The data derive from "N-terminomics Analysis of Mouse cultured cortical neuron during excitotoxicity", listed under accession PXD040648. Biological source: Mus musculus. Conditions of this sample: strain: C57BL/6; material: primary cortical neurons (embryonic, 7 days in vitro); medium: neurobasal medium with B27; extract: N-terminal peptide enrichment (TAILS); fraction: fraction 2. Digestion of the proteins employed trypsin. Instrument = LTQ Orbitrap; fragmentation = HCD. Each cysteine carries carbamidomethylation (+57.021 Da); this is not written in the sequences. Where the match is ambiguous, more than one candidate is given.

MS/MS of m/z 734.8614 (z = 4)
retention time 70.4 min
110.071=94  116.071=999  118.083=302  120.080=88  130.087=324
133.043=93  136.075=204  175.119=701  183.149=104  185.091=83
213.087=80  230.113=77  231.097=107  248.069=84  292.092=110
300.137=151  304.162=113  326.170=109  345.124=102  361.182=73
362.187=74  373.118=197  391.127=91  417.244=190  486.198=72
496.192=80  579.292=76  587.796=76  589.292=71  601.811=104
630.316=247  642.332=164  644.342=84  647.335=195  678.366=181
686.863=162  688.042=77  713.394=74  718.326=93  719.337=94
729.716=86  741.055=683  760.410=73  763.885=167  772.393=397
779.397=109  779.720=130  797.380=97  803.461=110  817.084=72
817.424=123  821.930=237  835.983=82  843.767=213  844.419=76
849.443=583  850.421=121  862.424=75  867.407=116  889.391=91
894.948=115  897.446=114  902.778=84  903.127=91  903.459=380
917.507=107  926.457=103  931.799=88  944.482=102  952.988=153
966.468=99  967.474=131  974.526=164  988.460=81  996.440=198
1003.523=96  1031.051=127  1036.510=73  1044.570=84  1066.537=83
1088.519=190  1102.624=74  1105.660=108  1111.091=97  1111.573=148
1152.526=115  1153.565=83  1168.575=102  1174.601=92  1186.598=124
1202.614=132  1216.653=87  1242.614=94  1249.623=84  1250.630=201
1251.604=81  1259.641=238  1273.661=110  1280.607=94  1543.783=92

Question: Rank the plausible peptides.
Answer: [+28.0313]-DSCPLDCK[+28.0313]VYVGNLGNNGNK[+28.0313]TELER
Assignment confidence: fairly high

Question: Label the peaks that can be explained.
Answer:
116.07	a1
133.04	immonium C(cam)
136.08	immonium Y
175.12	y1
213.09	b2-H2O
231.10	b2
248.07	internal-SC
304.16	y2
326.17	internal-PLD
345.12	internal-SCP
373.12	b3-H2O
391.13	b3
417.24	y3
486.20	internal-CPLD
579.29	internal-CK[+28.0313]VY
601.81	y10++
630.32	y11++
647.34	y5
686.86	y12++
741.06	y19+++
763.89	y14-NH3++
772.39	y14++
779.40	y20+++
803.46	y6
817.08	y21+++
817.42	y21+++ isotope
821.93	y15++
849.44	y22+++
894.95	y16-NH3++
902.78	y23+++
903.46	y16++
917.51	y7
931.80	y24+++
944.48	y17-NH3++
952.99	y17++
974.53	y8
1031.05	y18++
1111.09	y19++
1168.58	y20++
1202.61	y10
1242.61	y11-NH3
1251.60	b22-H2O++
1259.64	y11
1273.66	y22++
1543.78	y14

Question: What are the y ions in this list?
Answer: y1, y2, y3, y5, y6, y7, y8, y10, y11, y12, y14, y15, y16, y17, y18, y19, y20, y21, y22, y23 and y24.

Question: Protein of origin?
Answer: Serine/arginine-rich splicing factor 3 (Srsf3, P84104), residues 4 to 28.